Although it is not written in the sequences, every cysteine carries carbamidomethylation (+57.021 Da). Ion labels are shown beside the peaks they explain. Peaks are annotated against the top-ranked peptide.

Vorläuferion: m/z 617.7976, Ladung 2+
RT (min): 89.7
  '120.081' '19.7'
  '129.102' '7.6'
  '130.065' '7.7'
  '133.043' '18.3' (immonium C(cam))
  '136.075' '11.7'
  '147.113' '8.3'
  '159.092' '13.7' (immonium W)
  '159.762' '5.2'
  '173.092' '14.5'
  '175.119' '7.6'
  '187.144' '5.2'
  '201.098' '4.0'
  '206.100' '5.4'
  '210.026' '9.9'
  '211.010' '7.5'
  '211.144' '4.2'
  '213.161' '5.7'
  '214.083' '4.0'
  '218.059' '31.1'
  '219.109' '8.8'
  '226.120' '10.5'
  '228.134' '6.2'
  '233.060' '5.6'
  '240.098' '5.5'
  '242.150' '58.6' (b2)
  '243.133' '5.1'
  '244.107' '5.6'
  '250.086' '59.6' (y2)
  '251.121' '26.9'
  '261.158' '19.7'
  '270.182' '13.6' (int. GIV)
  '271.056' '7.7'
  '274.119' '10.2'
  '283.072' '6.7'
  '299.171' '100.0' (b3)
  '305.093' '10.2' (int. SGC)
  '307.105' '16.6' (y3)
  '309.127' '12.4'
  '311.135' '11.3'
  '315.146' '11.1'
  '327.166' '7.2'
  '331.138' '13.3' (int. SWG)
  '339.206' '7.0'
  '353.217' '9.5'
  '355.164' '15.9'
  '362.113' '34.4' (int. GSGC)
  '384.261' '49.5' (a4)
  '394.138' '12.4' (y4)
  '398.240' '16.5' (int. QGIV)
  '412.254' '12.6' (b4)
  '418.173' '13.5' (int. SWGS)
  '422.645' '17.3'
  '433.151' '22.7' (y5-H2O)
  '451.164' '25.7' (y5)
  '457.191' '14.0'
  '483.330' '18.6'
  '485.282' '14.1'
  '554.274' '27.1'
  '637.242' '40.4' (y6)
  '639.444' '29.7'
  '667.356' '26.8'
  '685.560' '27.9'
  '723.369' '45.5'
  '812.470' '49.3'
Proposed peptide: LQGIVSWGSGCA [very strong]
Formula: C53H83N15O17S; Theoretical neutral mass: 1233.5812 Da; Precursor mass error: -0.5 ppm; Explained intensity: 46%; Bond coverage: 8 of 11; Source protein: Serine protease 1 (PRSS1, P00760); Residues: 210-221; Species: Bos taurus; Specificity: one end was not made by the enzyme

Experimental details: Species of origin: Homo sapiens. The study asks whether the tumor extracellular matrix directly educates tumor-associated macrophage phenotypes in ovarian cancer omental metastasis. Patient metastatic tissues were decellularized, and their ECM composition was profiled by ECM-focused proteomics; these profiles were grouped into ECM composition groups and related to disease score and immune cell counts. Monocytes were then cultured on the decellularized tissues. Sample conditions: clinical group: ovarian cancer metastasis; extract: ECM enrichment, urea solubilization, trypsin digest. The digest was prepared with trypsin. Instrument = Q Exactive.